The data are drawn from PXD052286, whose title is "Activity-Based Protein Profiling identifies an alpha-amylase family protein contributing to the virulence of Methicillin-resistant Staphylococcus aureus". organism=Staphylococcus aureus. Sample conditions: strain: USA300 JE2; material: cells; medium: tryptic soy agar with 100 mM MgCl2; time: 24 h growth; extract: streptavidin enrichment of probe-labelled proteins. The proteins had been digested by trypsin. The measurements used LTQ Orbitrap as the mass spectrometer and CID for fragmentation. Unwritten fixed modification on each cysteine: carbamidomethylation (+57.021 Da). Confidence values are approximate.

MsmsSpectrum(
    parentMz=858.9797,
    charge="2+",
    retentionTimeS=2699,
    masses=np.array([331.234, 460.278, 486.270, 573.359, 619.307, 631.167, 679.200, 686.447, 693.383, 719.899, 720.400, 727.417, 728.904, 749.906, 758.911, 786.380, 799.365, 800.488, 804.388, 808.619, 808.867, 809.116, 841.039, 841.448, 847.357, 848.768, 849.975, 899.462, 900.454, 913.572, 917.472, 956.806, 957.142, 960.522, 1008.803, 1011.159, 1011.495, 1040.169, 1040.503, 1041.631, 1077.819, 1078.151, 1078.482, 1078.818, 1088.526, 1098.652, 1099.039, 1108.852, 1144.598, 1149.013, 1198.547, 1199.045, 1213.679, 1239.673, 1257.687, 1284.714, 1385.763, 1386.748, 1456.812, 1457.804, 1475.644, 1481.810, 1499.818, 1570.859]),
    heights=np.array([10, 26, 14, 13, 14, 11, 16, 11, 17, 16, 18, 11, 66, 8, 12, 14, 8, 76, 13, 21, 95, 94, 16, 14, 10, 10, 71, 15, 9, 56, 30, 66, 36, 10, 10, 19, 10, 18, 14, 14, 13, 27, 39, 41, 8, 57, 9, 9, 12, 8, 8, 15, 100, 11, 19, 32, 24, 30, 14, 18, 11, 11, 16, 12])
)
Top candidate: FIATADGQINLLEIAK (prob. 99%)
Mods: none | Formula: C78H129N19O24 | Theoretical neutral mass: 1715.9458 Da | Precursor error: -0.5 ppm | Matched intensity: 53% | Backbone bonds with an ion: 14 of 15 | Precursor neutral mass: 1715.945 Da
Identified fragments: 1213.679 y11+; 800.488 y7+; 849.975 parent-H2O++; 728.904 y14++; 1098.652 y10+; 913.572 y8+; 1284.714 y12+; 917.472 b9+; 460.278 y4+; 1385.763 y13+; 1257.687 b12+; 1457.804 y14+ isotope; 720.400 y14-NH3++; 693.383 y13++; 1499.818 b14+; 719.899 y14-H2O++; 899.462 b9-H2O+; 1456.812 y14+; 1041.631 y9+; 786.380 b8-H2O+; 486.270 b5-H2O+; 619.307 b6+; 804.388 b8+; 573.359 y5+; 1144.598 b11+; 1570.859 b15+; 686.447 y6+; 1481.810 b14-H2O+; 1239.673 b12-H2O+; 331.234 y3+; 900.454 b9-NH3+